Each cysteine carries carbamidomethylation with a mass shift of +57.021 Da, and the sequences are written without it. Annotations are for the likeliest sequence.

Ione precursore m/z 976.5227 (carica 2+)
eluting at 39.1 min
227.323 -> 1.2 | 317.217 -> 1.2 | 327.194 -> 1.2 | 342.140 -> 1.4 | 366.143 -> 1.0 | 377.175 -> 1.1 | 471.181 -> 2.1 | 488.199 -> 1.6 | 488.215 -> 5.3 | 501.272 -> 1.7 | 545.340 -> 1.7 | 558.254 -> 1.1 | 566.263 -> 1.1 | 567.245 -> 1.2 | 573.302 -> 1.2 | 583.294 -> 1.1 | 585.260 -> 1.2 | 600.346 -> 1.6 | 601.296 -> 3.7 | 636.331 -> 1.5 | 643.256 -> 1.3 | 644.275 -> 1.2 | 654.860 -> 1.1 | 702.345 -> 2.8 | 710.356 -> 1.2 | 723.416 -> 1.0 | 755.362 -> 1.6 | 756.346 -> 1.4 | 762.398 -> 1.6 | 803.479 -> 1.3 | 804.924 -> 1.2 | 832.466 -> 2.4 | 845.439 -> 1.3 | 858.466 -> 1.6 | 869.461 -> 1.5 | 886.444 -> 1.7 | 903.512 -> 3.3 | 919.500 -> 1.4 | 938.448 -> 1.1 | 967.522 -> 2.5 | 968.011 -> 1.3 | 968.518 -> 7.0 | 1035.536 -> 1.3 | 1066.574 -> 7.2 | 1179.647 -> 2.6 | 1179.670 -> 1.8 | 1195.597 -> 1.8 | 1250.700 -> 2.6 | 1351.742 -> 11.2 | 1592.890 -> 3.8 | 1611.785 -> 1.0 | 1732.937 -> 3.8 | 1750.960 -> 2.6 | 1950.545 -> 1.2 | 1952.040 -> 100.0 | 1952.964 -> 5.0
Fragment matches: 317.217 [y3 +IGK] | 545.340 [y5 +DL] | 903.512 [y8 +TKE] | 1066.574 [y9 +Y] | 1179.670 [y10 +L] | 1250.700 [y11 +A] | 1351.742 [y12 +T] | 1592.890 [y14 +QI] | 832.466 [y15 2+ +A] | 1750.960 [y16 +S] | 919.500 [y17 2+ +S] | 488.215 [b5] | 601.296 [b6 +I] | 702.345 [b7 +T] | 1732.937 [y16-H2O] | 342.140 [b4-H2O] | 471.181 [b5-NH3] | 583.294 [b6-H2O] | 755.362 [b8-H2O] | 756.346 [b8-NH3] | 573.302 [a6] | 967.522 [prec-H2O 2+] | 968.011 [prec-NH3 2+] | 1952.040 [prec]
Match: NSSAQITALYTKEDLIGK (99%)
Formula: C85H142N22O30
Precursor error: +2.4 ppm
Share of listed intensity explained: 76%
Precursor neutral mass: 1951.031 Da
Residues whose order the peaks leave open: T11-E13, D14-L15, I16-K18

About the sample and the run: The sample originates from Chryseobacterium nematophagum. Sample conditions: material: culture supernatant (secreted proteins); time: overnight culture; extract: TCA precipitation. Protease used: trypsin. Acquisition was done on timsTOF HT.